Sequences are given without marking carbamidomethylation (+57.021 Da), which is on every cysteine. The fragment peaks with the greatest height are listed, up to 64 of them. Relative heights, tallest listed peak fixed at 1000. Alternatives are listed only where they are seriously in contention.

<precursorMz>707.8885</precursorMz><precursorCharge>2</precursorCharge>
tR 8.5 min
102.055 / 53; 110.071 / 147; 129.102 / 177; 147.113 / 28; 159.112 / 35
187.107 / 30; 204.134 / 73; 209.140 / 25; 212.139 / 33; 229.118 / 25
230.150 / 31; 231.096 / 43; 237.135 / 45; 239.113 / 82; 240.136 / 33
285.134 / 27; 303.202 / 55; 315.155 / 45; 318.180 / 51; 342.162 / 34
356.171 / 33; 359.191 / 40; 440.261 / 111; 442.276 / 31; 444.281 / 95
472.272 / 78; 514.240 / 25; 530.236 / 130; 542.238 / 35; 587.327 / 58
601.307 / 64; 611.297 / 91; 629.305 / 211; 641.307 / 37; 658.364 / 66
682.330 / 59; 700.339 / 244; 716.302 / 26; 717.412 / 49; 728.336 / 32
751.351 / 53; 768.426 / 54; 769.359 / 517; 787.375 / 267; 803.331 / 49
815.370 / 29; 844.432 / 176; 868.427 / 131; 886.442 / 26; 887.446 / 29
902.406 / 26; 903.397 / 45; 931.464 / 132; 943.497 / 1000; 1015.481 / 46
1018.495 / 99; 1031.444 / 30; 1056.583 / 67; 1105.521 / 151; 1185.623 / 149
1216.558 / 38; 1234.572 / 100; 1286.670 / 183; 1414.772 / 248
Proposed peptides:
#1 KTEIPEQFGPIR, 99%
Formula: C64H103N17O19 | Precursor error: +0.6 ppm | Backbone bonds with an ion: 5 of 11 | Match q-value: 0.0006
Peak labels:
| m/z | ion |
|---|---|
| 943.497 | y8 |
| 1414.772 | parent |
| 1286.670 | y11 |
| 1185.623 | y10 |
| 444.281 | a4 |
| 472.272 | b4 |
| 1056.583 | y9 |
| 102.055 | imm E |
| 359.191 | b3 |
| 342.162 | b3-17 |
| 212.139 | b2-18 |
| 442.276 | y4 |
| 230.150 | b2 |

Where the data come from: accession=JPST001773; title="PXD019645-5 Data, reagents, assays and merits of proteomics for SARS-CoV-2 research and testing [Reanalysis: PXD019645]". Peptides were produced with trypsin as the protease. Acquisition was done on Orbitrap Fusion Lumos.